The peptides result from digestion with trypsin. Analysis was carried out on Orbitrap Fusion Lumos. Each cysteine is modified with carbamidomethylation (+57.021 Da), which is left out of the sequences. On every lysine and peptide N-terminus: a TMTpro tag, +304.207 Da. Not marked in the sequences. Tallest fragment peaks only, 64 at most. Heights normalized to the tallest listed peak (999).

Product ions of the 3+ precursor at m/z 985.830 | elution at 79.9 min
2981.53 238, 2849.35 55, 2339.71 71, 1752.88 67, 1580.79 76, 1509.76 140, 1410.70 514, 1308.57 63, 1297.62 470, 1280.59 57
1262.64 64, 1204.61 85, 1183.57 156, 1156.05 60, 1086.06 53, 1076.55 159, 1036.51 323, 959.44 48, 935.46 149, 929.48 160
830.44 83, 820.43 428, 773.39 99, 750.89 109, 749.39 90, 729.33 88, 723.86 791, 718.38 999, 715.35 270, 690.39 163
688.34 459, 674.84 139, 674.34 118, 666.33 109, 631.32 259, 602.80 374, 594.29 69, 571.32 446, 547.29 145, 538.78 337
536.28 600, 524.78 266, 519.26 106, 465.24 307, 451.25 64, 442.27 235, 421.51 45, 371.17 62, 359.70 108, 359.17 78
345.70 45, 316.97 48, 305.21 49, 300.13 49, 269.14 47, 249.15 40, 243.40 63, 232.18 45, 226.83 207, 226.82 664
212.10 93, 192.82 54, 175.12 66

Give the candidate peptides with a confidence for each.
HEFPNFQGNAVINFTDANVPYTR (99%)

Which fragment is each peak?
{"b3": 718.38, "b10 2+": 723.86, "y4": 536.28, "y12": 1410.70, "y11": 1297.62, "b9 2+": 688.34, "b2": 571.32, "y7": 820.43, "b7 2+": 602.80, "b6 2+": 538.78, "y9": 1036.51, "b5 2+": 465.24, "b10-NH3 2+": 715.35, "b8 2+": 631.32, "b1": 442.27, "a3": 690.39, "b5": 929.48, "b6": 1076.55, "y10": 1183.57, "y8": 935.46, "y13": 1509.76, "b3 2+": 359.70, "y4-NH3": 519.26, "b11 2+": 773.39, "PN internal": 212.10, "y6": 749.39, "b7": 1204.61, "FPN internal": 359.17, "y14": 1580.79, "b7-NH3 2+": 594.29, "y1": 175.12, "QGNA internal": 371.17, "y11-NH3": 1280.59, "QGN internal": 300.13, "tag ion": 305.21}

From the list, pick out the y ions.
y1, y4, y6, y7, y8, y9, y10, y11, y12, y13 and y14.

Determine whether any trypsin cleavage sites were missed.
Missed sites: 0.